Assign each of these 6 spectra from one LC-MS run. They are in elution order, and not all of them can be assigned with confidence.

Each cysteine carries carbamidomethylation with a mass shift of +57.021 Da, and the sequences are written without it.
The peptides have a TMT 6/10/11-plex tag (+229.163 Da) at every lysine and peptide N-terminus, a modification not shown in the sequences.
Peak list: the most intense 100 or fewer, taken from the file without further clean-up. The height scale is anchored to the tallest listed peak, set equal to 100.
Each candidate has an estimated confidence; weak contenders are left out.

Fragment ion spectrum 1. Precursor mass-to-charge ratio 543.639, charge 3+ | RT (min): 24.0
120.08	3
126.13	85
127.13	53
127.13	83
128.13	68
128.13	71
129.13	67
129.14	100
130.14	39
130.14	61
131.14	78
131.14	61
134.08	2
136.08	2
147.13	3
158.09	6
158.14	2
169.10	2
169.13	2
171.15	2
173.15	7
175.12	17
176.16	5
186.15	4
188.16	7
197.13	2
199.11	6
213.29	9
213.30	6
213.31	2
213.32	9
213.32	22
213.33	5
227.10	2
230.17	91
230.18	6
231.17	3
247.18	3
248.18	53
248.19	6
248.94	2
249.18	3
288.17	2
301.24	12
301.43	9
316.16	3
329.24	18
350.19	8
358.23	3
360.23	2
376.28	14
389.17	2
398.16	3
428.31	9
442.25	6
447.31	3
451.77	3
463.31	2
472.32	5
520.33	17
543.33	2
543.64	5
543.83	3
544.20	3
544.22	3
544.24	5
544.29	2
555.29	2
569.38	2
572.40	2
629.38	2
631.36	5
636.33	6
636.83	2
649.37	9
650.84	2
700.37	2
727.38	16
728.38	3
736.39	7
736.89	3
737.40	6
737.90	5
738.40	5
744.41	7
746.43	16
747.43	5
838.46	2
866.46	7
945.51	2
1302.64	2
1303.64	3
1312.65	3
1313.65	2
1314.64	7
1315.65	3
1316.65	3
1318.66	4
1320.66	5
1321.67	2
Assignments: 376.28 y1; 463.31 y2; 520.33 y3; 649.37 y4; 746.43 y5; 451.77 y6(2+); 650.84 y10(2+); 329.24 b1; 428.31 b2; 727.38 b5; 442.25 b6(2+); 555.29 b8(2+); 631.36 y4-18; 866.46 b6-17; 301.24 a1; 543.64 p(3+); 230.17 tag ion; 126.13 reporter; 127.13 reporter; 127.13 reporter; 128.13 reporter; 128.13 reporter; 129.13 reporter; 129.14 reporter; 130.14 reporter; 130.14 reporter; 131.14 reporter; 131.14 reporter; 231.17 tag ion+i; 728.38 b5+i; 747.43 y5+i
Possible identities:
- VVD[Dehydrated]SDRPEGSK, probability 40%
- VVDSD[Dehydrated]RPEGSK, probability 40%
- VVDS[Dehydrated]DRPEGSK, probability 10%
The fragments leave the site open.

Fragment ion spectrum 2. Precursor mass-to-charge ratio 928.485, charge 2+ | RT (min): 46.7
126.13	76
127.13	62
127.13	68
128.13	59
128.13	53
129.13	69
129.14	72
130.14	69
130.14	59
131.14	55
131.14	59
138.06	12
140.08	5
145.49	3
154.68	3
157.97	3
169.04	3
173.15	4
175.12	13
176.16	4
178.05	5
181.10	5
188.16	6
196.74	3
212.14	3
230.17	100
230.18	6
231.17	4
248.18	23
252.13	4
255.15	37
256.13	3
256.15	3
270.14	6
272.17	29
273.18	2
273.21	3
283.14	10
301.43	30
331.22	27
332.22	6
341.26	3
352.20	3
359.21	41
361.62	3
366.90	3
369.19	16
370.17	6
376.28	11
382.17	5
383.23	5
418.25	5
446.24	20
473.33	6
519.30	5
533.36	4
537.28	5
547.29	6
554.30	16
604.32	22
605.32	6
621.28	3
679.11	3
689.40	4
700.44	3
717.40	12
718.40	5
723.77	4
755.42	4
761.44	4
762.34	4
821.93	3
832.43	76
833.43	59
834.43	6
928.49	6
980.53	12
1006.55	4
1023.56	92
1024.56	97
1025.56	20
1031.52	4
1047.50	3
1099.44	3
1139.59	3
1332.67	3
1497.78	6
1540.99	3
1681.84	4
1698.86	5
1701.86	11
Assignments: 175.12 y1; 272.17 y2; 554.30 y5; 1023.56 y10; 359.21 b1; 446.24 b2; 547.29 b3; 604.32 b4; 717.40 b5; 832.43 b6; 255.15 y2-17; 369.19 y3-17; 537.28 y5-17; 331.22 a1; 418.25 a2; 519.30 a3; 689.40 a5; 252.13 internal PTA-18; 256.13 internal SPA; 270.14 internal PTA; 283.14 internal PAN; 370.17 internal SPAN; 383.23 internal PTAL; 230.17 tag ion; 126.13 reporter; 127.13 reporter; 127.13 reporter; 128.13 reporter; 128.13 reporter; 129.13 reporter; 129.14 reporter; 130.14 reporter; 130.14 reporter; 131.14 reporter; 131.14 reporter; 231.17 tag ion+i; 256.15 y2-17+i; 273.18 y2+i; 332.22 a1+i; 605.32 b4+i; 718.40 b5+i; 833.43 b6+i; 834.43 b6+2i; 1024.56 y10+i; 1025.56 y10+2i
Possible identities:
- ESTGLDPTALSPANPR as its M+1 isotope, probability 50%

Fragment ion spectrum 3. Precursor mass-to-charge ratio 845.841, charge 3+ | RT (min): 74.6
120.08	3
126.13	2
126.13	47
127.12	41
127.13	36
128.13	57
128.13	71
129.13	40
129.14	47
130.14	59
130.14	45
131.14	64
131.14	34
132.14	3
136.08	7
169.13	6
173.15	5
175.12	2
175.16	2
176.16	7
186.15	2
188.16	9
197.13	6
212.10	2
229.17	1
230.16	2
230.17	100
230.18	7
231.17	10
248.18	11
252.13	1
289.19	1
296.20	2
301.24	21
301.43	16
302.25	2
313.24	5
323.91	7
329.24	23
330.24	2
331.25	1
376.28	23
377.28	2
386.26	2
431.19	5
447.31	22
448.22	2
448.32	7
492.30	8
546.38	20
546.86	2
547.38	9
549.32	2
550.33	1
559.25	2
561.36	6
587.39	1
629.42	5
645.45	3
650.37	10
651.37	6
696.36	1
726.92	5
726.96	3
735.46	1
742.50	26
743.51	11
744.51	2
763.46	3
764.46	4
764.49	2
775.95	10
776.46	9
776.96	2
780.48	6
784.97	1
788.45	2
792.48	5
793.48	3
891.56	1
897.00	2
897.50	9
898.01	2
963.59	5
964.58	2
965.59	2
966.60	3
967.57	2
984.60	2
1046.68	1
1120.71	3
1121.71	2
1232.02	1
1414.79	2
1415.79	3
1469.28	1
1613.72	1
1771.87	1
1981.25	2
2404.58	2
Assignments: 376.28 y1; 447.31 y2; 546.38 y3; 645.45 y4; 742.50 y5; 984.60 y7; 1414.79 y11; 329.24 b1; 492.30 b2; 549.32 b3; 650.37 b4; 763.46 b5; 1120.71 b6; 775.95 b10(2+); 897.00 b12(2+); 967.57 y7-17; 301.24 a1; 735.46 a5; 296.20 internal PVV; 431.19 internal PAFN[Deamidated]; 559.25 internal PAFN[Deamidated]Q; 629.42 internal GTIK; 120.08 F immonium; 136.08 Y immonium; 230.17 tag ion; 126.13 reporter; 126.13 reporter; 127.12 reporter; 127.13 reporter; 128.13 reporter; 128.13 reporter; 129.13 reporter; 129.14 reporter; 130.14 reporter; 130.14 reporter; 131.14 reporter; 131.14 reporter; 132.14 reporter+i; 231.17 tag ion+i; 302.25 a1+i; 330.24 b1+i; 377.28 y1+i; 448.32 y2+i; 547.38 y3+i; 550.33 b3+i; 651.37 b4+i; 743.51 y5+i; 744.51 y5+2i; 764.46 b5+i; 776.46 b10(2+)+i; 776.96 b10(2+)+2i; 897.50 b12(2+)+i; 898.01 b12(2+)+2i; 1121.71 b6+i; 1415.79 y11+i
Possible identities:
- VYGTIKPAFN[Deamidated]QNPVVAK as its M+1 isotope, probability 90%

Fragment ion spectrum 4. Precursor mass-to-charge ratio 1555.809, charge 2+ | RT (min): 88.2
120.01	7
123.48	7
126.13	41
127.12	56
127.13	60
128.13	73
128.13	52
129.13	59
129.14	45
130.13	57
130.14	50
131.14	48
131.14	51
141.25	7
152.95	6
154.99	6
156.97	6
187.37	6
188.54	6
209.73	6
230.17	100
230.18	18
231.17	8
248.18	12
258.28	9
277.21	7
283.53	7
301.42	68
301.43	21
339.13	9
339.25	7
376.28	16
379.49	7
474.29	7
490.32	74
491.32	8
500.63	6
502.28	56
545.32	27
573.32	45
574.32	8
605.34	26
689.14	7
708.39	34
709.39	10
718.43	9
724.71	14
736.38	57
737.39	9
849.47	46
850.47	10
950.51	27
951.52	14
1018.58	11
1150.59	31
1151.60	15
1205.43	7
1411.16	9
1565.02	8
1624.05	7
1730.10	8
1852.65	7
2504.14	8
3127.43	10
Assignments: 376.28 y1; 490.32 y2; 605.34 y3; 718.43 y4; 502.28 b3; 573.32 b4; 736.38 b5; 849.47 b6; 950.51 b7; 1150.59 b9; 474.29 a3; 545.32 a4; 708.39 a5; 230.17 tag ion; 126.13 reporter; 127.12 reporter; 127.13 reporter; 128.13 reporter; 128.13 reporter; 129.13 reporter; 129.14 reporter; 130.13 reporter; 130.14 reporter; 131.14 reporter; 131.14 reporter; 231.17 tag ion+i; 491.32 y2+i; 574.32 b4+i; 709.39 a5+i; 737.39 b5+i; 850.47 b6+i; 951.52 b7+i; 1151.60 b9+i
Possible identities:
- TGNAYLTAELSTPDGSVADGEILDNK as its M+1 isotope, probability 90%

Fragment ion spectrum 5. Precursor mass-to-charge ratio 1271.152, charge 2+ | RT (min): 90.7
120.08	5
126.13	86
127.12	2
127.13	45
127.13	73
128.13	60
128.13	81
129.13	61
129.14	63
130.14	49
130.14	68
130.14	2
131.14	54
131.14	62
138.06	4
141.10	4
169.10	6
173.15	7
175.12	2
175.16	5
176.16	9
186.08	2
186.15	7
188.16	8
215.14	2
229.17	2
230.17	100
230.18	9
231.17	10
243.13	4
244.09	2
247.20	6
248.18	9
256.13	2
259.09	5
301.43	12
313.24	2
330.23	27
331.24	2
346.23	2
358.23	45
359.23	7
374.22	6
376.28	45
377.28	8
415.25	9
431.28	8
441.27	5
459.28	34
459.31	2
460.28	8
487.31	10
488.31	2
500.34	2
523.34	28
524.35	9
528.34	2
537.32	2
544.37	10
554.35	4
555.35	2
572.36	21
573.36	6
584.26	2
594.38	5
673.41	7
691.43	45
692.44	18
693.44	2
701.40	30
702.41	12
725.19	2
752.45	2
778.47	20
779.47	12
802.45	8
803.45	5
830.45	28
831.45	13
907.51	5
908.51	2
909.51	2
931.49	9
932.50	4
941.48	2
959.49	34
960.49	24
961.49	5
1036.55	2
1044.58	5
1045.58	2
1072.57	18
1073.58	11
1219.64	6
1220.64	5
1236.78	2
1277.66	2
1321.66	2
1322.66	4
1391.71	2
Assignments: 376.28 y1; 523.34 y2; 594.38 y3; 691.43 y4; 778.47 y5; 907.51 y6; 1036.55 y7; 1321.66 y10; 358.23 b1; 459.28 b2; 572.36 b3; 701.40 b4; 830.45 b5; 959.49 b6; 1072.57 b7; 1219.64 b8; 441.27 b2-18; 554.35 b3-18; 941.48 b6-18; 330.23 a1; 431.28 a2; 544.37 a3; 673.41 a4; 802.45 a5; 931.49 a6; 1044.58 a7; 141.10 internal PA-28; 169.10 internal PA; 215.14 internal TL; 243.13 internal LE; 244.09 internal NE; 256.13 internal SPA; 259.09 internal EE; 120.08 F immonium; 230.17 tag ion; 126.13 reporter; 127.12 reporter; 127.13 reporter; 127.13 reporter; 128.13 reporter; 128.13 reporter; 129.13 reporter; 129.14 reporter; 130.14 reporter; 130.14 reporter; 130.14 reporter; 131.14 reporter; 131.14 reporter; 231.17 tag ion+i; 331.24 a1+i; 359.23 b1+i; 377.28 y1+i; 460.28 b2+i; 524.35 y2+i; 555.35 b3-18+i; 573.36 b3+i; 692.44 y4+i; 693.44 y4+2i; 702.41 b4+i; 779.47 y5+i; 803.45 a5+i; 831.45 b5+i; 908.51 y6+i; 909.51 y6+2i; 932.50 a6+i; 960.49 b6+i; 961.49 b6+2i; 1045.58 a7+i; 1073.58 b7+i; 1220.64 b8+i; 1322.66 y10+i
Possible identities:
- QTLEEELFGNNEESPAFK as its M+1 isotope, probability 95%

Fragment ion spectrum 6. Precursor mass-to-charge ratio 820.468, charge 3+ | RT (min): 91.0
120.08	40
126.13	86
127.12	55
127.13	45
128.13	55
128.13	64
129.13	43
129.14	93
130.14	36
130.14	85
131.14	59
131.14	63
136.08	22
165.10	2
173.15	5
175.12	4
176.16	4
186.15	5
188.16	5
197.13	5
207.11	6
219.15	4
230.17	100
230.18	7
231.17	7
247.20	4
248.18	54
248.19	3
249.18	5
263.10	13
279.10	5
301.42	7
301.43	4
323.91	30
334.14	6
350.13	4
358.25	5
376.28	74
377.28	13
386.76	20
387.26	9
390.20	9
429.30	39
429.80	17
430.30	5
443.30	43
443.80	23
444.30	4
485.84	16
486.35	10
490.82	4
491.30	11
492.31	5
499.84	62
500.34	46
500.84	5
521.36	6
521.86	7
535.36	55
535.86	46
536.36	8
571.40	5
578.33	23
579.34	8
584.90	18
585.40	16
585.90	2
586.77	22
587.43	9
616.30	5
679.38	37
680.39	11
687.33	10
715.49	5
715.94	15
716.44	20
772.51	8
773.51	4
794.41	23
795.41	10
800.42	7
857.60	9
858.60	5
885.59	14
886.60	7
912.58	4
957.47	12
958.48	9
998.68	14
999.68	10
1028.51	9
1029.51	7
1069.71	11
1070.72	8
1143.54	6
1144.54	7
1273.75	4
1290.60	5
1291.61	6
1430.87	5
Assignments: 376.28 y1; 491.30 y2; 578.33 y3; 679.38 y4; 794.41 y5; 957.47 y6; 1028.51 y7; 1143.54 y8; 1290.60 y9; 587.43 b1; 715.49 b2; 358.25 b2(2+); 772.51 b3; 386.76 b3(2+); 885.59 b4; 443.30 b4(2+); 998.68 b5; 499.84 b5(2+); 1069.71 b6; 535.36 b6(2+); 584.90 b7(2+); 1430.87 b9; 715.94 b9(2+); 857.60 a4; 263.10 internal FD; 279.10 internal YD; 334.14 internal FDA; 350.13 internal DAY; 120.08 F immonium; 136.08 Y immonium; 230.17 tag ion; 126.13 reporter; 127.12 reporter; 127.13 reporter; 128.13 reporter; 128.13 reporter; 129.13 reporter; 129.14 reporter; 130.14 reporter; 130.14 reporter; 131.14 reporter; 131.14 reporter; 231.17 tag ion+i; 377.28 y1+i; 387.26 b3(2+)+i; 443.80 b4(2+)+i; 444.30 b4(2+)+2i; 492.31 y2+i; 500.34 b5(2+)+i; 500.84 b5(2+)+2i; 535.86 b6(2+)+i; 536.36 b6(2+)+2i; 579.34 y3+i; 585.40 b7(2+)+i; 585.90 b7(2+)+2i; 680.39 y4+i; 716.44 b9(2+)+i; 773.51 b3+i; 795.41 y5+i; 858.60 a4+i; 886.60 b4+i; 958.48 y6+i; 999.68 b5+i; 1029.51 y7+i; 1070.72 b6+i; 1144.54 y8+i; 1291.61 y9+i
Possible identities:
- KQGLLAVFDAYDTSDK as its M+1 isotope, probability 99%

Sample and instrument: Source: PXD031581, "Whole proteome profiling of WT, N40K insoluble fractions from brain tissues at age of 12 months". The sample is from Mus musculus. Experimental condition: run type: fraction series; material: hippocampus; time: 12 months of age; extract: RIPA-insoluble fraction (8 M urea, 2% SDS); tmt mix: wild type and N40K transgenic; fraction: 32. Proteolytic enzyme: trypsin. Instrument: Q Exactive HF; fragmentation: HCD.